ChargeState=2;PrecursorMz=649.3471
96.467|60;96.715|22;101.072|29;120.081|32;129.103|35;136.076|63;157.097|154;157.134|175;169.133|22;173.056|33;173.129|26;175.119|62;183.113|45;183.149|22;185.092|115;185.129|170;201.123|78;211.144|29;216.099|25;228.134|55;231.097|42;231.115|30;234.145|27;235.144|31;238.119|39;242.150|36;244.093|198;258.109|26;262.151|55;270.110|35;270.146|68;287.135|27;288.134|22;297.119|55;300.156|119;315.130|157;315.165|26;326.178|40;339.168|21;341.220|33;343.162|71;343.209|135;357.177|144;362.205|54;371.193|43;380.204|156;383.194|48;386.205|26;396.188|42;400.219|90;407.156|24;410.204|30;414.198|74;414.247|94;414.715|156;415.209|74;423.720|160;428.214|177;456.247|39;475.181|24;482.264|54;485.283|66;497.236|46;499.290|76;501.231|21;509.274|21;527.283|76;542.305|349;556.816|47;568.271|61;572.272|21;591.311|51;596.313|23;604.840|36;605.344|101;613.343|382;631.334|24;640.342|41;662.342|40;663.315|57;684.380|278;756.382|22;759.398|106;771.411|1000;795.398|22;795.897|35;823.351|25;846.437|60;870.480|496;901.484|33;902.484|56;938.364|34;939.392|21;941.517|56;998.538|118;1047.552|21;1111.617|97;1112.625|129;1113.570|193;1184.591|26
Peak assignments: y1+ = 175.12, y3+ = 343.21, y4+ = 414.25, y5+ = 485.28, y6+ = 542.31, y7+ = 613.34, y8+ = 684.38, y9+ = 771.41, y9++ = 386.21, y10+ = 870.48, y11+ = 941.52, y12+ = 998.54, y13+ = 1113.57, b2+ = 185.13, b3+ = 300.16, b4+ = 357.18, b5+ = 428.21, b6+ = 527.28, b9+ = 756.38, b4-H2O+ = 339.17, b5-H2O+ = 410.20, b6-H2O+ = 509.27, b10-H2O+ = 795.40, a2+ = 157.13, a5+ = 400.22, a6+ = 499.29, precursor-H2O++ = 640.34, DG internal = 173.06, GAV internal = 228.13, ADG internal = 244.09, SAAG internal = 287.14, ADGA internal = 315.13, GAVS internal = 315.17, DGAV internal = 343.16
Best candidate: LADGAVSAAGAAPAR (confident, 99%)
Matched intensity: 59% | Bond coverage: 12 of 14 | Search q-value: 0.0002 | Species: Pristionchus pacificus | Neutral mass: 1296.680 Da | Stretches of unproven order: L1-A2, P13-A14

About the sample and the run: Species listed for the study: Caenorhabditis briggsae and Pristionchus pacificus. Experimental condition: material: whole animals (gravid adults); genotype: wild type; treatment: IgG control (rabbit IgG); time: adult; extract: immunoprecipitation. Proteins were subjected to digestion with trypsin. Instrument: Q Exactive Plus (fragmentation by HCD).